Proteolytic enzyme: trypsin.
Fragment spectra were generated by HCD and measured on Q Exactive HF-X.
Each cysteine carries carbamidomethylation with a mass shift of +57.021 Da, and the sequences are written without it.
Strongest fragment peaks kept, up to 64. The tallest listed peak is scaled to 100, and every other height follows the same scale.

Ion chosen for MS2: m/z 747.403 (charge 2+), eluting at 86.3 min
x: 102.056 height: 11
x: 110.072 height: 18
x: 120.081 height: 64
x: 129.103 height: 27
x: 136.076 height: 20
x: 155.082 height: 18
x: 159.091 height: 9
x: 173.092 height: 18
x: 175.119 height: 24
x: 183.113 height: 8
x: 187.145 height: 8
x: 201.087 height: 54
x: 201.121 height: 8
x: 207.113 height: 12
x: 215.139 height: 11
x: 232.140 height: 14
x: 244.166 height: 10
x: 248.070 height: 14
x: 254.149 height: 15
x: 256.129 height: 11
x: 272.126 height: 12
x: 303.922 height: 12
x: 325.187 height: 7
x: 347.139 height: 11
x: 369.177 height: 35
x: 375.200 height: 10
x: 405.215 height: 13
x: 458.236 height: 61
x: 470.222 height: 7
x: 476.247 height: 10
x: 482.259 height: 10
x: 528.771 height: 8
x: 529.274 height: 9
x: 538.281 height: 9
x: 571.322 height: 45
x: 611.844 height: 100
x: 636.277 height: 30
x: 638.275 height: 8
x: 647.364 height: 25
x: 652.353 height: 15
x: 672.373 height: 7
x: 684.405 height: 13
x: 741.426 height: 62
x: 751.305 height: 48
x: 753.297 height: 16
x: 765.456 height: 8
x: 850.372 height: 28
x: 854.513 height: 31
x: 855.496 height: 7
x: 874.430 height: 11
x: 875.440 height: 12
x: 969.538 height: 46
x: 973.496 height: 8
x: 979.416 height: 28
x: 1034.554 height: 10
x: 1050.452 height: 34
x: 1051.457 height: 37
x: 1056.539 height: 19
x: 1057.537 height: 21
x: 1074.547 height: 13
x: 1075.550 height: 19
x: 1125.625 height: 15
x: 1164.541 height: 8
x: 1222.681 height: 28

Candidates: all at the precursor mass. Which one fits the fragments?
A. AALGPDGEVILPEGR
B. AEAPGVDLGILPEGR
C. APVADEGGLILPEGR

Which one? B, AEAPGVDLGILPEGR.

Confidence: 0.99
Peaks accounted for:
ion	m/z
y1	175.119
y2	232.140
y4	458.236
y5	571.322
y6	684.405
y7	741.426
y8	854.513
y9	969.538
y11	1125.625
y12	1222.681
y12^2	611.844
y13^2	647.364
b2	201.087
b3	272.126
b4	369.177
a2	173.092
PG internal	155.082
PGV internal	254.149
APGV internal	325.187
PGVDL internal	482.259
E immonium	102.056